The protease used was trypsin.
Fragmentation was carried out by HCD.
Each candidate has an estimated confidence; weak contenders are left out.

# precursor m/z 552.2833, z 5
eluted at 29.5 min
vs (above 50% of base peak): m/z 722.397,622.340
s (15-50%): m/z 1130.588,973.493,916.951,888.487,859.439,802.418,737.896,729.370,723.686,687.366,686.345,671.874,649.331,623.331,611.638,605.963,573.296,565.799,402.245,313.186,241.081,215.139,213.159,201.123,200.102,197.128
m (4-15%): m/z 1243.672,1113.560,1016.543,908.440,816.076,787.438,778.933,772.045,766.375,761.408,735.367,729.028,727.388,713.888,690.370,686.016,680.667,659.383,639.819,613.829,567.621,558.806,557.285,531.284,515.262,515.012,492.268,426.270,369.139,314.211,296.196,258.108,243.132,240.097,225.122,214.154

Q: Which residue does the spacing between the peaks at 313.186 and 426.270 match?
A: The distance between the peaks is 113.084, which fits the residue mass of leucine or isoleucine (L/I), 113.084.

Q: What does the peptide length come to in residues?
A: A total of 23 residues.

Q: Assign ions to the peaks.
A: 402.245 y3 | 690.370 y5 | 761.408 y6 | 558.806 y9++ | 623.331 y10++ | 737.896 y12++ | 492.268 y12+++ | 802.418 y13++ | 859.439 y14++ | 573.296 y14+++ | 916.951 y15++ | 611.638 y15+++ | 973.493 y16++ | 649.331 y16+++ | 313.186 b3 | 426.270 b4 | 908.440 y15-NH3++

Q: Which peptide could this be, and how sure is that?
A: IAQLEEQLDNETKERQAAC[+57.0215]KQVR
Conf.: secure

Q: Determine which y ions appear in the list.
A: y3, y5, y6, y9, y10, y12, y13, y14, y15 and y16.

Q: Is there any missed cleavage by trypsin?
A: Yes, 3: after K13, R15 and K20.

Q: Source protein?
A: Myosin-9 (MYH9, P35579), residues 1816 to 1838.